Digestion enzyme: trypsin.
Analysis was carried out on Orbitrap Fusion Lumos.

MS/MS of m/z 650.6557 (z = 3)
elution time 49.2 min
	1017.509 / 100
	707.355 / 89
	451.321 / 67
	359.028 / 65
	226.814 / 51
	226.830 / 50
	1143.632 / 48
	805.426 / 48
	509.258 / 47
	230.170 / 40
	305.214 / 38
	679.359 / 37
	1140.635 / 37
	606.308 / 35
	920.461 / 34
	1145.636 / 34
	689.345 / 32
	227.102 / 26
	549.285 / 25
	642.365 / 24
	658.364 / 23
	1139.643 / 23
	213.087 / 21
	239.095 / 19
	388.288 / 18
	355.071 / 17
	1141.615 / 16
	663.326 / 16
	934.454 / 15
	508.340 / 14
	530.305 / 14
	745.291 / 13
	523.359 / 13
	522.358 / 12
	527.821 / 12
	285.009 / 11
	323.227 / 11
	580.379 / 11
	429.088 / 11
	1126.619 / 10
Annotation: y4 = 530.305, y5 = 658.364, y6 = 805.426, y7 = 920.461, y8 = 1017.509, y8++ = 509.258, b2 = 549.285, b3 = 606.308, b4 = 707.355, b4-H2O = 689.345, a4 = 679.359, cleaved tag = 305.214
Putative peptide: [+304.2071]-EDGTPEPDFQQQVR
Conf.: secure, 99%
Chemical formula: C77[13C]7H129N21[15N]2O30 | Monoisotopic mass: 1948.9451 Da | Precursor mass error: +0.1 ppm | Bonds covered: 8 of 13 | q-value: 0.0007 | Precursor neutral mass: 1948.945 Da | Order taken from the database: E1-D2, P5-E6, Q11-R14